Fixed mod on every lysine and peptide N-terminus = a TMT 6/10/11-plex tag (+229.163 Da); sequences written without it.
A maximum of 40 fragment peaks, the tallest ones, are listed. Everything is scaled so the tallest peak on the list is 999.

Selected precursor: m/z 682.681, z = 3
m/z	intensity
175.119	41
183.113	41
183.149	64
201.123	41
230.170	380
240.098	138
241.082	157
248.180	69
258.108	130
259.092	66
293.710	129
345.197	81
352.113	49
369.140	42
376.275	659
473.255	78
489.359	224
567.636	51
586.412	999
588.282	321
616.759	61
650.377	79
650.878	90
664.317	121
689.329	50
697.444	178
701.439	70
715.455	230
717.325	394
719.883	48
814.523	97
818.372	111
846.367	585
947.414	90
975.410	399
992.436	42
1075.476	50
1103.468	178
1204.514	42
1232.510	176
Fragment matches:
y(3)	586.412
y(1)	376.275
b(5)	846.367
b(6)	975.410
b(4)	717.325
whole tag	230.170
b(3)	588.282
y(4)	715.455
y(2)	489.359
y(4)-H2O	697.444
b(7)	1103.468
b(8)	1232.510
EE-H2O internal	241.082
EQ-H2O internal	240.098
EQ internal	258.108
y(3)^2	293.710
a(5)	818.372
y(5)	814.523
a(6)	947.414
b(1)	345.197
b(2)	473.255
EE internal	259.092
a(4)	689.329
a(7)	1075.476
a(8)	1204.514
Putative peptide: DQDEEEQEVEPIK [99%]
Formula: C81[13C]8H142N18[15N]2O34 | Calculated monoisotopic mass: 2045.0206 Da | Share of listed intensity explained: 87% | Bond coverage: 12 of 12 | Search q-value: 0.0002 | Species: Drosophila melanogaster | Order not shown by the fragments: none

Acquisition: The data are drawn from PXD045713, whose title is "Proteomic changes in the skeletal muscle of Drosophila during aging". The sample analysed here came from Drosophila melanogaster. Sample details: run type: fraction series; strain: w1118; material: thorax (skeletal muscle), male; mixed conditions: age 1 week and 8 weeks; fraction: 12. The digest was prepared with trypsin. How were the spectra acquired? On Orbitrap Fusion, using HCD.